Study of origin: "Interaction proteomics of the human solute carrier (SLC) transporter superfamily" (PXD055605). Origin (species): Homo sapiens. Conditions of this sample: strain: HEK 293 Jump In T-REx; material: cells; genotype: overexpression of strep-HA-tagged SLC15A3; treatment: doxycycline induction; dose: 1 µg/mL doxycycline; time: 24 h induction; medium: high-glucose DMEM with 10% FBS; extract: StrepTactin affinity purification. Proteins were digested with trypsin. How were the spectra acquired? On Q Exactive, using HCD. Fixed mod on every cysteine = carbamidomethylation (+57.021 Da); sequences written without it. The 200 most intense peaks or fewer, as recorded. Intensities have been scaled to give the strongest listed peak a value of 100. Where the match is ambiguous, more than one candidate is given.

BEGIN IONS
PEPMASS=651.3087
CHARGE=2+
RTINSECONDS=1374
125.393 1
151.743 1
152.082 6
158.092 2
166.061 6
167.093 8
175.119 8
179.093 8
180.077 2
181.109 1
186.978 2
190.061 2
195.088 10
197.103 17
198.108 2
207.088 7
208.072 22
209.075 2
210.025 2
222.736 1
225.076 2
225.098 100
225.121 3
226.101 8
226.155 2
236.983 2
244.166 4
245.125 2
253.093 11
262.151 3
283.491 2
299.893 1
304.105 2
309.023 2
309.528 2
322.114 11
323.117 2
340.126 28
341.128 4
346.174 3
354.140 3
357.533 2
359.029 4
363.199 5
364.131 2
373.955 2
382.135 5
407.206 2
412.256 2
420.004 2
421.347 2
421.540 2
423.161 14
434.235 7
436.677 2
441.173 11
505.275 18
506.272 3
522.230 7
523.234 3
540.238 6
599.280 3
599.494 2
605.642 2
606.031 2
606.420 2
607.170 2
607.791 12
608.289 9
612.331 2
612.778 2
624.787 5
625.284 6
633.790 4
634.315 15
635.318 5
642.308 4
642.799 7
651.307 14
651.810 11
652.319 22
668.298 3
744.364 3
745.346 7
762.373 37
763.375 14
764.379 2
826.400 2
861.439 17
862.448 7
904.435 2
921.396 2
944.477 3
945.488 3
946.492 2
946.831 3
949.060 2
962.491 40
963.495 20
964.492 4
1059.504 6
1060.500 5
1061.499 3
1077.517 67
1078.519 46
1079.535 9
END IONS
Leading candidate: SHDTVQEAATSR
Est. probability: 0.99
Formula: C51H84N18O22
Mass error: +1.6 ppm
Share of listed intensity explained: 77%
Backbone bonds with an ion: 11 of 11
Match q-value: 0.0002
Protein: Major facilitator superfamily domain-containing protein 9 (MFSD9, Q8NBP5)
Species: Homo sapiens
Observed mass: 1300.603 Da
Order not shown by the fragments: none
Ions assigned:
- 175.12: y1 +R
- 262.15: y2 +S
- 363.20: y3 +T
- 434.24: y4 +A
- 505.28: y5 +A
- 634.32: y6 +E
- 762.37: y7 +Q
- 861.44: y8 +V
- 962.49: y9 +T
- 1077.52: y10 +D
- 607.79: y11++ +H
- 225.10: b2 +SH
- 340.13: b3 +D
- 441.17: b4 +T
- 540.24: b5 +V
- 668.30: b6 +Q
- 158.09: y1-NH3
- 245.13: y2-NH3
- 346.17: y3-NH3
- 744.36: y7-H2O
- 745.35: y7-NH3
- 944.48: y9-H2O
- 1059.50: y10-H2O
- 599.28: y11-NH3++
- 207.09: b2-H2O
- 322.11: b3-H2O
- 423.16: b4-H2O
- 522.23: b5-H2O
- 197.10: a2
- 642.31: precursor-H2O++
- 642.80: precursor-NH3++
- 651.31: precursor++
- 253.09: internal HD
- 354.14: internal HDT
- 198.11: a2 M+1
- 226.10: b2 M+1
- 323.12: b3-H2O M+1
- 341.13: b3 M+1
- 523.23: b5-H2O M+1
- 608.29: y11++ M+1
- 635.32: y6 M+1
- 651.81: precursor++ M+1
- 763.38: y7 M+1
- 764.38: y7 M+2
- 862.45: y8 M+1
- 945.49: y9-H2O M+1
- 946.49: y9-H2O M+2
- 963.50: y9 M+1
- 964.49: y9 M+2
- 1060.50: y10-H2O M+1
- 1061.50: y10-H2O M+2
- 1078.52: y10 M+1